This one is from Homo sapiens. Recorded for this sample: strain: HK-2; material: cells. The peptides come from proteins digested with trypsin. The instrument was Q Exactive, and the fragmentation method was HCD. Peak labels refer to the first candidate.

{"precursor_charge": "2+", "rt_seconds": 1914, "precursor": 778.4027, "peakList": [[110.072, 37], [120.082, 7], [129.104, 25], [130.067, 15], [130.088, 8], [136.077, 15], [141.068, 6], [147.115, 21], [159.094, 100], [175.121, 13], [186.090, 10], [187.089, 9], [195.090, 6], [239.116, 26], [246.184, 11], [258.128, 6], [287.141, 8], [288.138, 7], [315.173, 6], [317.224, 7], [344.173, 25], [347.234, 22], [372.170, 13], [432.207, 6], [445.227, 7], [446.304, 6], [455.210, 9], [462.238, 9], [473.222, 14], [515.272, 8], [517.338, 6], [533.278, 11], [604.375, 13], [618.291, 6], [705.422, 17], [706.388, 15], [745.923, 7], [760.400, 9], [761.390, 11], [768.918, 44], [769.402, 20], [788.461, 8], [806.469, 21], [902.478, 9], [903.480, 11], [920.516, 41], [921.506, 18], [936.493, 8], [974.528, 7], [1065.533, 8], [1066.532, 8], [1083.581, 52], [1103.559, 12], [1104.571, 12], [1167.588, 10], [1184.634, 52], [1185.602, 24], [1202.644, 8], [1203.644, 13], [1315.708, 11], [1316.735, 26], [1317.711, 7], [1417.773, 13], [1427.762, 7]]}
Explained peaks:
ion	m/z
y1-H2O	129.104
y1-NH3	130.088
imm Y	136.077
y1	147.115
imm W	159.094
b3	186.090
y2	246.184
internal AW	258.128
internal WT	288.138
y3	347.234
b4	372.170
a5	445.227
y4	446.304
b5-H2O	455.210
b5	473.222
y5	517.338
y6	604.375
y7	705.422
p-H2O++	769.402
y8-H2O	788.461
y8	806.469
y9-NH3	903.480
y9	920.516
y10	1083.581
y11-NH3	1167.588
y11	1184.634
Sequences that fit:
1. GGAWTYNTTSAVTVK 99%
Elemental formula: C69H106N18O23; Precursor mass error: +14.8 ppm; Share of listed intensity explained: 52%; Protein: Large ribosomal subunit protein eL43 (RPL37A, P61513); Position in protein: 66-80; Species: Homo sapiens; Measured neutral mass: 1554.791 Da